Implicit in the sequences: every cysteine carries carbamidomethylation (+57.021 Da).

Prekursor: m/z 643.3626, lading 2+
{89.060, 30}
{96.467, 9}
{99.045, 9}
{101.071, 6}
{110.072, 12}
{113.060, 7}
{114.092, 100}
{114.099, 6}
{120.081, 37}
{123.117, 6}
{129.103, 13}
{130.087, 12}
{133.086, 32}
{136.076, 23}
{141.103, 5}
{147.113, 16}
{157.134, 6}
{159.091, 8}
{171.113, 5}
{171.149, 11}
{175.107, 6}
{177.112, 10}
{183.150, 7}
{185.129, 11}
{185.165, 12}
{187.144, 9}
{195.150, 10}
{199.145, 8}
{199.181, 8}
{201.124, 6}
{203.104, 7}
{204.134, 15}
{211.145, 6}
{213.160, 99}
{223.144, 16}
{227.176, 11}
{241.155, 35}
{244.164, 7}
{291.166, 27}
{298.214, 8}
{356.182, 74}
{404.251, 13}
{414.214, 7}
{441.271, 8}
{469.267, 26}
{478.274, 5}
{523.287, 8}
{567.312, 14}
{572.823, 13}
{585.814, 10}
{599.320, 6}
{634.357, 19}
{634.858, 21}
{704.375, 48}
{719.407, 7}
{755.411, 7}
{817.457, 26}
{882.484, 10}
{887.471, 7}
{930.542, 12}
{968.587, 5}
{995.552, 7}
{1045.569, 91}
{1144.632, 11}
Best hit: [Acetyl]-VVDLIHYISGK, 0.85
Modifications: acetylation on the N-terminus; Chemical formula: C60H96N14O17; Intensity explained: 71%; Cleavages seen: 10 of 10; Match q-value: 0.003; Organism: Pristionchus pacificus; Precursor neutral mass: 1284.711 Da; Order taken from the database: none
Marked peaks:
m/z 110.072: imm. H
m/z 114.092: a1
m/z 129.103: y1-H2O
m/z 130.087: y1-NH3
m/z 136.076: imm. Y
m/z 147.113: y1
m/z 199.181: internal LI-CO
m/z 201.124: internal IS
m/z 204.134: y2
m/z 213.160: a2
m/z 223.144: b2-H2O
m/z 227.176: internal LI
m/z 241.155: b2
m/z 291.166: y3
m/z 356.182: b3
m/z 404.251: y4
m/z 414.214: internal IHY
m/z 441.271: a4
m/z 469.267: b4
m/z 523.287: y9(2+)
m/z 567.312: y5
m/z 572.823: y10(2+)
m/z 634.357: prec-H2O(2+)
m/z 634.858: prec-H2O(2+) isotope
m/z 704.375: y6
m/z 719.407: b6
m/z 817.457: y7
m/z 930.542: y8
m/z 995.552: b8
m/z 1045.569: y9
m/z 1144.632: y10

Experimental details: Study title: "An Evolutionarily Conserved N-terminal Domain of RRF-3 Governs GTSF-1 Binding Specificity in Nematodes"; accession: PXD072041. The study covers Caenorhabditis briggsae and Pristionchus pacificus. Sample conditions: material: whole animals (gravid adults); genotype: wild type; treatment: IgG control (rabbit IgG); time: adult; extract: immunoprecipitation. Enzyme used for proteolysis: trypsin. Peptides were fragmented with HCD and the spectra were recorded on Q Exactive Plus.